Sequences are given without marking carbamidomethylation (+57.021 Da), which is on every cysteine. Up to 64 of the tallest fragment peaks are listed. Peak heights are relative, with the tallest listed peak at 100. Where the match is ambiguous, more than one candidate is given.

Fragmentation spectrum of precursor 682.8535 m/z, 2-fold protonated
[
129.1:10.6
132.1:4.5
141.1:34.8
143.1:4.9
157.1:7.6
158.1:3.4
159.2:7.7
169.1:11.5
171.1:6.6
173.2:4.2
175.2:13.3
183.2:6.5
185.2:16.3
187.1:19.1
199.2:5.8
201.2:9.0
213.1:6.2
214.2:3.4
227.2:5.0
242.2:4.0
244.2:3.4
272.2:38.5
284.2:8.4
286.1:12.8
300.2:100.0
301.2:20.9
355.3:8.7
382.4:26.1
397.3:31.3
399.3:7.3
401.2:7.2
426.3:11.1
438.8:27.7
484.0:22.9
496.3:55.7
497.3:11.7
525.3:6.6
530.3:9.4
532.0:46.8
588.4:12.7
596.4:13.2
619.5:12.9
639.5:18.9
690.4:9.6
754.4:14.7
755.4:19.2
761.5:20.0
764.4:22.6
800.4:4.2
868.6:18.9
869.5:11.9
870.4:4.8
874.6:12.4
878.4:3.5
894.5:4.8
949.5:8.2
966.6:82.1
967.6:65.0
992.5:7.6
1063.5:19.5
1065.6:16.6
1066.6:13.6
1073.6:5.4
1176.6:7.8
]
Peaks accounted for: y1 +R (175.2) | y5 (639.5) | y6 +D (754.4) | y8 +PD (966.6) | y8++ (484.0) | y9 +V (1065.6) | b2 +LW (300.2) | b3 +V (399.3) | b4 +P (496.3) | y1-H2O (157.1) | y7-H2O++ (426.3) | y8-NH3 (949.5) | b9-H2O (1073.6) | a2 (272.2) | imm. W (159.2) | b4 isotope (497.3) | y9 isotope (1066.6)
Proposed peptides: {"LWVPDDFAFVR": "99%"}
PTMs: none; Molecular formula: C67H93N15O16; Monoisotopic mass: 1363.6925 Da; Precursor mass error: -0.0 ppm; Explained intensity: 41%; Bond coverage: 6 of 10; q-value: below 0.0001; Residues the ladder does not order: L1-W2, F7-V10

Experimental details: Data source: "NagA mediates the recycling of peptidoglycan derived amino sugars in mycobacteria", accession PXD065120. Material from Mycolicibacterium smegmatis was analysed. Sample details: material: whole cells; medium: Middlebrook 7H9; time: mid-exponential phase (OD600 0.8); genotype: wild type. The protease here was trypsin. Run on Orbitrap Fusion. Fragment tolerance: 0.5 m/z.